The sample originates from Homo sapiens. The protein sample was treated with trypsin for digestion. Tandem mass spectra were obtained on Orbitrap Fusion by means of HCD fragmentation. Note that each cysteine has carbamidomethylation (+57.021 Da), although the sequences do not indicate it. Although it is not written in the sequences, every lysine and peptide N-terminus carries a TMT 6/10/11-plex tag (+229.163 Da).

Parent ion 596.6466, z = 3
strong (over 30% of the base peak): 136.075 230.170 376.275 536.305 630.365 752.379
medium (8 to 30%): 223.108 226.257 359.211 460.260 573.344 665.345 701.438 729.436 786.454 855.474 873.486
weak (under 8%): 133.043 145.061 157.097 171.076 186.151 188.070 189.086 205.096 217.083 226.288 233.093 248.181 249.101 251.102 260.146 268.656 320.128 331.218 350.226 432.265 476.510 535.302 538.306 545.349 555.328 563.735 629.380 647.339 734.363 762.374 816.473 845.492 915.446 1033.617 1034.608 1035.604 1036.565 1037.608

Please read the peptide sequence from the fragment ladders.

Precursor m/z = 596.6466, charge = 3+, neutral mass = 1786.918 Da.

The y ions, taken from the C-terminus, build up from water plus a proton (19.018):
y1 376.275: +357.257 = K(+229.16)
y2 536.305: +160.030 = C(+57.02)
y3 665.345: +129.040 = E
y4 752.379: +87.034 = S
y5 915.446: +163.067 = Y
Last y -> MH+ (whole peptide): 872.48 = a stretch that the mass alone does not identify

Stepping through the b ions from the N-terminus, beginning from a proton (1.007):
b1 359.211: +358.204 = E with the terminal +229.16
b2 460.260: +101.049 = T
b3 573.344: +113.084 = L/I
b4 630.365: +57.021 = G
b5 729.436: +99.071 = V
b6 786.454: +57.018 = G
b7 873.486: +87.032 = S

Matched to ETIGVGSYSECK, 1786.918 Da calc. Telling L from I takes more than these masses.

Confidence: firm, 99%
Peak labels: 133.043 [C(cam) immonium] | 136.075 [Y immonium] | 145.061 [int GS] | 157.097 [int GV] | 189.086 [int SE-CO] | 217.083 [int SE] | 223.108 [int SY-CO] | 230.170 [tag ion] | 233.093 [int SY-H2O] | 251.102 [int SY] | 260.146 [y(2)-NH3 2+] | 268.656 [y(2) 2+] | 331.218 [a(1)] | 359.211 [b(1)] | 376.275 [y(1)] | 432.265 [a(2)] | 460.260 [b(2)] | 536.305 [y(2)] | 545.349 [a(3)] | 555.328 [b(3)-H2O] | 573.344 [b(3)] | 630.365 [b(4)] | 647.339 [y(3)-H2O] | 665.345 [y(3)] | 701.438 [a(5)] | 729.436 [b(5)] | 734.363 [y(4)-H2O] | 752.379 [y(4)] | 786.454 [b(6)] | 845.492 [a(7)] | 855.474 [b(7)-H2O] | 873.486 [b(7)] | 915.446 [y(5)]